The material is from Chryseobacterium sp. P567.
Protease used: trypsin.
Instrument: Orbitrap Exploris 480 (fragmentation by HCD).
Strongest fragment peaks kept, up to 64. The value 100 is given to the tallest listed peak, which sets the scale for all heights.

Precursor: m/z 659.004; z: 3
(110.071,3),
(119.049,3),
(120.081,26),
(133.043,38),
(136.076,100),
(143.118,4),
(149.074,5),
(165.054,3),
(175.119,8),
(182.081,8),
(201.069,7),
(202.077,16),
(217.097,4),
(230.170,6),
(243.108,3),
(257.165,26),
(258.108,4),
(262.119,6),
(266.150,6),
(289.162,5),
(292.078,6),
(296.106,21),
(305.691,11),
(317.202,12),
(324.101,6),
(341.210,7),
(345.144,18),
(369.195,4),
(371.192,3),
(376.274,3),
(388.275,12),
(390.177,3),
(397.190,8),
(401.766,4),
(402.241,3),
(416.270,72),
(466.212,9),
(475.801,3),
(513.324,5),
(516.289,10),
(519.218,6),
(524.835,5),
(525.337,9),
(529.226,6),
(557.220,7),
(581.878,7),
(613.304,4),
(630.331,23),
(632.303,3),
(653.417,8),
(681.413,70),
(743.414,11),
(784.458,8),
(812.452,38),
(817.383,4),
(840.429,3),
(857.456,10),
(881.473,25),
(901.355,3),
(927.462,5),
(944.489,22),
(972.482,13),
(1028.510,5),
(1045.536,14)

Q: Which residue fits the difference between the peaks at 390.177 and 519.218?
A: gap=129.041; residue=glutamate (E); residue mass=129.043

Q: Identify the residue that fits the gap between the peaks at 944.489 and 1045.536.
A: The gap equals 101.047 and corresponds to threonine (T), which has a residue mass of 101.048.

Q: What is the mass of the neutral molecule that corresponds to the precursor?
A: 1973.990 Da, from (m/z − 1.00728) × 3.

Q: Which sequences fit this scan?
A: FNQELQGLTSNLNNLNR 0.99

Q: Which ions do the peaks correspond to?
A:
  175.119 y1+ +R
  289.162 y2+ +N
  402.241 y3+ +L
  516.289 y4+ +N
  630.331 y5+ +N
  743.414 y6+ +L
  857.456 y7+ +N
  944.489 y8+ +S
  1045.536 y9+ +T
  262.119 b2+ +FN
  390.177 b3+ +Q
  519.218 b4+ +E
  632.303 b5+ +L
  817.383 b7+ +QG
  613.304 y5-NH3+
  840.429 y7-NH3+
  927.462 y8-NH3+
  1028.510 y9-NH3+
  371.192 internal-QEL
  120.081 imm. F